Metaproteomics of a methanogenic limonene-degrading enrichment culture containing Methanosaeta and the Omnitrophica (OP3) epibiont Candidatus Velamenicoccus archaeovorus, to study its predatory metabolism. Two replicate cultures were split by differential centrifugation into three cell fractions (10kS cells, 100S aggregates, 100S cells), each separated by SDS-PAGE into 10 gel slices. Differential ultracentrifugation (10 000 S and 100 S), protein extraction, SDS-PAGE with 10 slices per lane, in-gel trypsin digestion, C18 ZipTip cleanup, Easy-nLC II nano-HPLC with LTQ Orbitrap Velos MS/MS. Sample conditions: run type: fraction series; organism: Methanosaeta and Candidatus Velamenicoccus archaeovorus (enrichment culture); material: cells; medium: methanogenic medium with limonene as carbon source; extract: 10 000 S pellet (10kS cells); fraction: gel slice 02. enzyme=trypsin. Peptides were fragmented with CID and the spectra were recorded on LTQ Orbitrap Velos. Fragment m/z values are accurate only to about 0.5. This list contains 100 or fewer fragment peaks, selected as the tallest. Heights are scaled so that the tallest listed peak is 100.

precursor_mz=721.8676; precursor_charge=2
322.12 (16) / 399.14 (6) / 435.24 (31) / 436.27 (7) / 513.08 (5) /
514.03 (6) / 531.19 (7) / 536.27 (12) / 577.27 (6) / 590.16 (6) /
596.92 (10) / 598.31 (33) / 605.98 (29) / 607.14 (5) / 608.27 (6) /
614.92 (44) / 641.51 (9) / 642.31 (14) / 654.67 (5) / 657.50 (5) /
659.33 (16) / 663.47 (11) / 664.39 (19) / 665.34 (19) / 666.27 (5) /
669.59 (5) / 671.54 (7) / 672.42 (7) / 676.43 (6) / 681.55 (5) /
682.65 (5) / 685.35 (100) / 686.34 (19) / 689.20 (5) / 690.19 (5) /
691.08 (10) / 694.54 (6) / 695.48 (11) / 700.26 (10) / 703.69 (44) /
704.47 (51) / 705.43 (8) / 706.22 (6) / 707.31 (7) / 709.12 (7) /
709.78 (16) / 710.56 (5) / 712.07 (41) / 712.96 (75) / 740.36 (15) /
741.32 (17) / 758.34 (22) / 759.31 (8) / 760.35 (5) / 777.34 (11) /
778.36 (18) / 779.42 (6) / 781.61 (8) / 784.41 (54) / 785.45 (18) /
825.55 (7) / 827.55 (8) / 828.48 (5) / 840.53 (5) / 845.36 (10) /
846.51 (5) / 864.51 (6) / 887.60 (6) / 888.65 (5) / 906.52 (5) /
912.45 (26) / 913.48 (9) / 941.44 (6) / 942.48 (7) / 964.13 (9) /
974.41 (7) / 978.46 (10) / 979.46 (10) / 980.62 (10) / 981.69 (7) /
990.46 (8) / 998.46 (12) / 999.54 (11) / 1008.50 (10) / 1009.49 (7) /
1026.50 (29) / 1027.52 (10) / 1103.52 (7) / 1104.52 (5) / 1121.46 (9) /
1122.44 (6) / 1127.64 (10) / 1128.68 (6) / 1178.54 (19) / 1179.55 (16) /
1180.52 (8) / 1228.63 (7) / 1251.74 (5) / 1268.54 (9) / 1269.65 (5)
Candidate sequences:
- VDTTNQVSYLFR | secure, 99%
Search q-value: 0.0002
Order not shown by the fragments: V1-D2
Ion assignments: 685.35: y5; 712.96: parent-H2O++; 784.41: y6; 614.92: y10++; 598.31: y4; 435.24: y3; 1026.50: y8; 912.45: y7; 758.34: b7; 686.34: y5 13C; 785.45: y6 13C; 741.32: b7-NH3; 322.12: y2; 659.33: b6; 740.36: b7-H2O; 642.31: b6-NH3; 845.36: b8; 1027.52: y8 13C; 1127.64: y9; 1008.50: b9 or y8-H2O; 1121.46: b10; 1268.54: b11; 913.48: y7 13C; 759.31: b7 13C; 990.46: b9-H2O; 531.19: b5; 1103.52: b10-H2O; 436.27: y3 13C; 1228.63: y10; 1128.68: y9 13C; 399.14: b4-H2O; 1122.44: b10 13C; 1269.65: b11 13C; 846.51: b8 13C